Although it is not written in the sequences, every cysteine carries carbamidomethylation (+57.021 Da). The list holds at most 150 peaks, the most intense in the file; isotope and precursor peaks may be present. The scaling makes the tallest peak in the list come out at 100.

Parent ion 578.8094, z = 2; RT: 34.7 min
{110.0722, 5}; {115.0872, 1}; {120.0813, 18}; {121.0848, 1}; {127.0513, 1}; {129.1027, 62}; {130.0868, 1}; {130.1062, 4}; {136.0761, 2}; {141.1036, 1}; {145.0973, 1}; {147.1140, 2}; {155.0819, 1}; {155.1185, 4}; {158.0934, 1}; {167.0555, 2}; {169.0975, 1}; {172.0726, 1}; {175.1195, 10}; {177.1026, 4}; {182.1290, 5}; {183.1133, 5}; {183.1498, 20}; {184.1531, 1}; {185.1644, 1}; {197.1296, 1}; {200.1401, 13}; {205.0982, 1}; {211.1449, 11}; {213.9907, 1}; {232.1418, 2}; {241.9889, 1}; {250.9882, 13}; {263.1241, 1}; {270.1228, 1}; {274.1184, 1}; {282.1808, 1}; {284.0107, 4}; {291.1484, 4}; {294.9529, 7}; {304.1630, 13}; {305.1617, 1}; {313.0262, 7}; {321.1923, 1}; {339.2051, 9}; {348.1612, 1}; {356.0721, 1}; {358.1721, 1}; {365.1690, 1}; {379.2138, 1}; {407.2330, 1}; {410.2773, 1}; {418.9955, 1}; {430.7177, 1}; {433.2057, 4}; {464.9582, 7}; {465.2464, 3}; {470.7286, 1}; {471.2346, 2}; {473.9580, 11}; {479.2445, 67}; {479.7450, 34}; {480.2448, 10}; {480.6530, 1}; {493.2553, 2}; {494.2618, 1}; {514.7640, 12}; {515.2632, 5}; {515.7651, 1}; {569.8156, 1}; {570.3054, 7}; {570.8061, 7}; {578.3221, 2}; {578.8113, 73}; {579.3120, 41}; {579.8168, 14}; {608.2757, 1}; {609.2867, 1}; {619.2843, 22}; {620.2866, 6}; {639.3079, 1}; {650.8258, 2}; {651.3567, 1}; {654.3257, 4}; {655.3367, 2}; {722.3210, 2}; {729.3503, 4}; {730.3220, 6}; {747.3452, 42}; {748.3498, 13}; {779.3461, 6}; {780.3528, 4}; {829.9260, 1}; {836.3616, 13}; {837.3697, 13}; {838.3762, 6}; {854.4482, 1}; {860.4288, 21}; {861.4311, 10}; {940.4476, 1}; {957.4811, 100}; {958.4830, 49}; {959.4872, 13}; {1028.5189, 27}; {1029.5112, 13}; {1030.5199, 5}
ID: KAPIQWEER
P(correct): 99%
Alternatives: none
Chemical formula: C52H81N15O15
Theoretical neutral mass: 1155.6037 Da
Mass error: +0.5 ppm
Explained intensity: 70%
Protein match: Isocitrate dehydrogenase [NAD] subunit alpha, mitochondrial (IDH3A, P50213)
Measured neutral mass: 1155.604 Da
Residues the ladder does not order: none
Peak assignments: 175.12 (y1), 304.16 (y2), 433.21 (y3), 619.28 (y4), 747.35 (y5), 860.43 (y6), 430.72 (y6++), 957.48 (y7), 479.24 (y7++), 1028.52 (y8), 514.76 (y8++), 200.14 (b2), 410.28 (b4), 158.09 (y1-NH3), 730.32 (y5-NH3), 365.17 (y5-H2O++), 940.45 (y7-NH3), 470.73 (y7-NH3++), 182.13 (b2-H2O), 183.11 (b2-NH3), 197.13 (b4-NH3++), 578.81 (precursor++), 141.10 (int. AP-CO), 169.10 (int. AP), 183.15 (int. PI-CO), 211.14 (int. PI), 282.18 (int. API), 339.21 (int. PIQ), 654.33 (int. PIQWE), 184.15 (int. PI-CO isotope), 479.75 (y7++ isotope), 480.24 (y7++ 2nd isotope), 515.26 (y8++ isotope), 515.77 (y8++ 2nd isotope), 579.31 (precursor++ isotope), 579.82 (precursor++ 2nd isotope), 620.29 (y4 isotope), 748.35 (y5 isotope), 861.43 (y6 isotope), 958.48 (y7 isotope), 959.49 (y7 2nd isotope)

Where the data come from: Source species: Homo sapiens. Fragmented using HCD.